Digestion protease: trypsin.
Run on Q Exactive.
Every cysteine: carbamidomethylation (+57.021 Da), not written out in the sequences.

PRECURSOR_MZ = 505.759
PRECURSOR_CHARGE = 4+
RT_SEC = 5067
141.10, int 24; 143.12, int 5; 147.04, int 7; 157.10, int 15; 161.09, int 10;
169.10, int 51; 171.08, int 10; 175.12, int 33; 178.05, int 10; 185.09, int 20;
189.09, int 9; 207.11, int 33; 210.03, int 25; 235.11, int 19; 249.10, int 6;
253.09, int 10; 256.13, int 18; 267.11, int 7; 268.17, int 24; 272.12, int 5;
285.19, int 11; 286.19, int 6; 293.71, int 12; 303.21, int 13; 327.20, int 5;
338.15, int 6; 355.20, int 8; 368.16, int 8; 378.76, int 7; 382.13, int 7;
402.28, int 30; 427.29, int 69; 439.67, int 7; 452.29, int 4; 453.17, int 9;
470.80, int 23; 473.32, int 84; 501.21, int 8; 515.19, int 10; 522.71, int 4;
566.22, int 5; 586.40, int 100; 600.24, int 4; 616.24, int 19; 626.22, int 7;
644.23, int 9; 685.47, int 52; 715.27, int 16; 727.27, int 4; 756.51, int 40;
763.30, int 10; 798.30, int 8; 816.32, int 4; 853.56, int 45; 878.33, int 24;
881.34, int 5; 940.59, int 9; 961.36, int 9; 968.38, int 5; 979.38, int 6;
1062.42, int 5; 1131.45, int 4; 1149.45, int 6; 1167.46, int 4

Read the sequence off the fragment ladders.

Taking the precursor at m/z 505.759 with its charge of 4+, we get a neutral mass of 2019.007 Da.

The y ions, taken from the C-terminus, build up from water plus a proton (19.018):
y1 175.12: +156.10 = R
y2 303.21: +128.09 = K
y3 402.28: +99.07 = V
y4 473.32: +71.04 = A
y5 586.40: +113.08 = L/I
y6 685.47: +99.07 = V
y7 756.51: +71.04 = A
y8 853.56: +97.05 = P
y9 940.59: +87.03 = S
Subtracting the last y ion from MH+: 1079.42 = residues left unassigned

b series read N-terminus first; origin at a proton (1.007):
b2 235.11: +234.10 = a gap, perhaps A + Y, or F + S, or H + P
b4 501.21: +266.10 = a gap, perhaps E + H
b5 616.24: +115.03 = D
b6 763.30: +147.06 = F
b7 878.33: +115.03 = D
b8 979.38: +101.05 = T
b10 1167.46: +188.08 = a gap, perhaps G + M, or S + T

Between the cleavages of b 979.38 and y 940.59, by the precursor mass: 101.05 = T

What the steps support is <gap 234.10><gap 266.10>DFDTTSPAVLAVKR; they leave the rest open. Each L may be isoleucine.

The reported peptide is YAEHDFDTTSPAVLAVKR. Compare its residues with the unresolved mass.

YA accounts for the 234.10 gap (calc. 234.100).
EH accounts for the 266.10 gap (calc. 266.102).
Calculated mass 2019.006 Da; observed 2019.007 Da.

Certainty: 0.99
What each peak is: 141.10 = int(PA-CO), 157.10 = int(SP-CO), 161.09 = int(TS-CO), 169.10 = int(PA), 171.08 = int(TS-H2O), 175.12 = y1, 185.09 = int(SP), 189.09 = int(TS), 207.11 = a2, 235.11 = b2, 249.10 = int(EH-H2O), 253.09 = int(HD), 256.13 = int(SPA), 267.11 = int(EH), 268.17 = int(PAV), 285.19 = y8^3, 286.19 = y2-NH3, 293.71 = y5^2, 303.21 = y2, 338.15 = int(AEH), 355.20 = int(SPAV), 378.76 = y7^2, 382.13 = int(EHD), 402.28 = y3, 427.29 = y8^2, 439.67 = b7^2, 452.29 = int(PAVLA), 453.17 = int(AEHD), 470.80 = y9^2, 473.32 = y4, 501.21 = b4, 515.19 = int(HDFD), 586.40 = y5, 616.24 = b5, 685.47 = y6, 756.51 = y7, 763.30 = b6, 853.56 = y8, 878.33 = b7, 940.59 = y9, 961.36 = b8-H2O, 979.38 = b8, 1062.42 = b9-H2O, 1149.45 = b10-H2O, 1167.46 = b10